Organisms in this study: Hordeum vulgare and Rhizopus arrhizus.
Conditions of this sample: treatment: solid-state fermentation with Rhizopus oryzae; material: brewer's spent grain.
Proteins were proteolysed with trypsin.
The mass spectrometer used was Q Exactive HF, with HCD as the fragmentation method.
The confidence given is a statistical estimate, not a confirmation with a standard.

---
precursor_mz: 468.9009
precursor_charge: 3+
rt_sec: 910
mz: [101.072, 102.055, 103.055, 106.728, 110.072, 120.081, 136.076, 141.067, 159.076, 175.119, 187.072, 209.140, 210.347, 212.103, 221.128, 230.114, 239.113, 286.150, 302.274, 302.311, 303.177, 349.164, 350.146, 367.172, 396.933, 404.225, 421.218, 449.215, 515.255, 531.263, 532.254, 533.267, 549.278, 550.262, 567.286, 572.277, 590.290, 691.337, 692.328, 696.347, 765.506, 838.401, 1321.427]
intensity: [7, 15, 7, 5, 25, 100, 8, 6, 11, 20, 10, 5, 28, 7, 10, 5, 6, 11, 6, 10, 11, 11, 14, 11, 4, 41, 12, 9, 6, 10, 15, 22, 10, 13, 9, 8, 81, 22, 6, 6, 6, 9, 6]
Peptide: QTHVTFTGETQR - 0.99
PTMs: none
Chemical formula: C59H93N19O21
Calculated mass: 1403.6793 Da
Mass error: +1.1 ppm
Explained intensity: 78%
Bonds covered: 9 of 11
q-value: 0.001
Organism: Rhizopus oryzae
Peak annotations:
| m/z | ion |
|---|---|
| 101.07 | a1 |
| 102.06 | imm. E |
| 110.07 | imm. H |
| 120.08 | imm. F |
| 141.07 | int(TG-H2O) |
| 159.08 | int(TG) |
| 175.12 | y1 |
| 187.07 | int(GE) |
| 212.10 | b2-H2O |
| 230.11 | b2 |
| 239.11 | int(TH) |
| 286.15 | y2-NH3 |
| 303.18 | y2 |
| 349.16 | b3-H2O |
| 350.15 | b3-NH3 |
| 367.17 | b3 |
| 404.23 | y3 |
| 449.22 | b4-NH3 |
| 515.26 | y4-H2O |
| 533.27 | y4 |
| 549.28 | b5-H2O |
| 550.26 | b5-NH3 |
| 567.29 | b5 |
| 572.28 | y5-H2O |
| 590.29 | y5 |
| 691.34 | y6 |
| 696.35 | b6-H2O |
| 838.40 | y7 |